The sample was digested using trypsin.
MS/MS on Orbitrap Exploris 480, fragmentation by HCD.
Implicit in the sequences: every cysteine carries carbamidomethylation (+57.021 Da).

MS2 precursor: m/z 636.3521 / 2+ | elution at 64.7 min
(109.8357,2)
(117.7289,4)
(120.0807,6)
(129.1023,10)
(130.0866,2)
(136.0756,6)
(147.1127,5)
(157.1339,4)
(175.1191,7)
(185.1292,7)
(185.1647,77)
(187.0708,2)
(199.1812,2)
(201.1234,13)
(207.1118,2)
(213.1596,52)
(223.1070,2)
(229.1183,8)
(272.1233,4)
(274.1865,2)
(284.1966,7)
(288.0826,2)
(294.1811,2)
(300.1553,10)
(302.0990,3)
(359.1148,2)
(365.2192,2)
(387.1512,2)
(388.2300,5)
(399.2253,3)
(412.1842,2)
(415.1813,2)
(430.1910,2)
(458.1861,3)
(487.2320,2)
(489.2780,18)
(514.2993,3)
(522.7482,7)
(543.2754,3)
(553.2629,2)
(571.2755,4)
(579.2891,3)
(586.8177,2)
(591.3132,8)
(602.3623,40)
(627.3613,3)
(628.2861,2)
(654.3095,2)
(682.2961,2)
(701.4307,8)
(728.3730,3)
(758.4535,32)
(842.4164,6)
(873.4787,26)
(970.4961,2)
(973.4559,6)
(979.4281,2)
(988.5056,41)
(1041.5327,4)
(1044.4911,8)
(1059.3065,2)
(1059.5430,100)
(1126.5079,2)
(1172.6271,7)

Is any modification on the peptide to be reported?
No.

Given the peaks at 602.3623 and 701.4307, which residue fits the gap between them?
Gap 99.0684: valine (V), residue mass 99.0684.

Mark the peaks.
175.12 -> y1 +R | 274.19 -> y2 +V | 388.23 -> y3 +N | 489.28 -> y4 +T | 602.36 -> y5 +L | 701.43 -> y6 +V | 758.45 -> y7 +G | 873.48 -> y8 +D | 988.51 -> y9 +D | 1059.54 -> y10 +A | 1172.63 -> y11 +L | 586.82 -> y11^2 | 213.16 -> b2 +VL | 284.20 -> b3 +A | 399.23 -> b4 +D | 571.28 -> b6 +DG | 970.50 -> y9-H2O | 1041.53 -> y10-H2O | 553.26 -> b6-H2O | 185.16 -> a2 | 543.28 -> a6 | 157.13 -> internal LA-CO | 185.13 -> internal LA | 187.07 -> internal AD | 272.12 -> internal DGV | 288.08 -> internal DDG | 300.16 -> internal LAD | 302.10 -> internal ADD | 387.15 -> internal DDGV | 415.18 -> internal LADD

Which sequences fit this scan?
VLADDGVLTNVR
Chance of being right: 0.99
Close rivals: nothing close

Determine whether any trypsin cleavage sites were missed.
There are none.